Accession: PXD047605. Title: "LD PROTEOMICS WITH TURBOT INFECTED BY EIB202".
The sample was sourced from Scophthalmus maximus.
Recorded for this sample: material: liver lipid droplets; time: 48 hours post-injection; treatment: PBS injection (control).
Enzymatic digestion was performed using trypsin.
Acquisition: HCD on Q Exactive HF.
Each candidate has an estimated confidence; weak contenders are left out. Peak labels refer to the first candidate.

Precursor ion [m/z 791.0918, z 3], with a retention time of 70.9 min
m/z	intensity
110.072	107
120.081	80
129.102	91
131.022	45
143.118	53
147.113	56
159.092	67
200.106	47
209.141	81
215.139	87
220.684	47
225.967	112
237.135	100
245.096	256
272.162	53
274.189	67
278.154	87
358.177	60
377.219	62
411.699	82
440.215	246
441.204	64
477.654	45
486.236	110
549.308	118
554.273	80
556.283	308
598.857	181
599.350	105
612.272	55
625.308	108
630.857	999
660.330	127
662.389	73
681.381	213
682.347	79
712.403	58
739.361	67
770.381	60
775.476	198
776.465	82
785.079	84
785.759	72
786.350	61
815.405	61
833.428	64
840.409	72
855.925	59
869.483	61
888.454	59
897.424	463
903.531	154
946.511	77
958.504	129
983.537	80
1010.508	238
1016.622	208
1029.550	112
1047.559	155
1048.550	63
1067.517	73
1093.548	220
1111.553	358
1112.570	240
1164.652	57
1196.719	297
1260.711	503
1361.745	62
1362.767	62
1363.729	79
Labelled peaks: 630.857 -> y11++, 1260.711 -> y11+, 897.424 -> b10+, 1111.553 -> b12+, 556.283 -> b12++, 245.096 -> PM[+15.9949] internal, 440.215 -> b10-H2O++, 1010.508 -> b11+, 1093.548 -> b12-H2O+, 681.381 -> y12++, 1016.622 -> y9+, 775.476 -> y7+, 598.857 -> y11-CH4SO++, 1047.559 -> b21++, 903.531 -> y8+, 549.308 -> y5+, 486.236 -> PM[+15.9949]LQ internal, 625.308 -> b6+, 110.072 -> H immonium, 237.135 -> b2+, 129.102 -> y1-H2O+, 215.139 -> IT internal, 278.154 -> y2+, 785.079 -> precursor-H2O+++, 411.699 -> b9-H2O++, 209.141 -> a2+, 554.273 -> b5+, 682.347 -> b7+, 946.511 -> b11-CH4SO+, 662.389 -> y6+, 840.409 -> b9+, 739.361 -> b8+, 833.428 -> b10-CH4SO+, 1361.745 -> y12+, 377.219 -> y3+, 358.177 -> PM[+15.9949]L internal, 712.403 -> PM[+15.9949]LQLI internal, 147.113 -> y1+, 272.162 -> TGI internal
Assignment: HVGM[+15.9949]IAGGTGITPM[+15.9949]LQLITAVMK, 0.99
PTMs: oxidation on M4 and oxidation on M14
Molecular formula: C103H179N27O30S3
Monoisotopic mass: 2370.2473 Da
Bond coverage: 17 of 22
Neutral mass: 2370.254 Da
Residues whose order the peaks leave open: H1-V2, G3-I5, P13-M14, T19-A20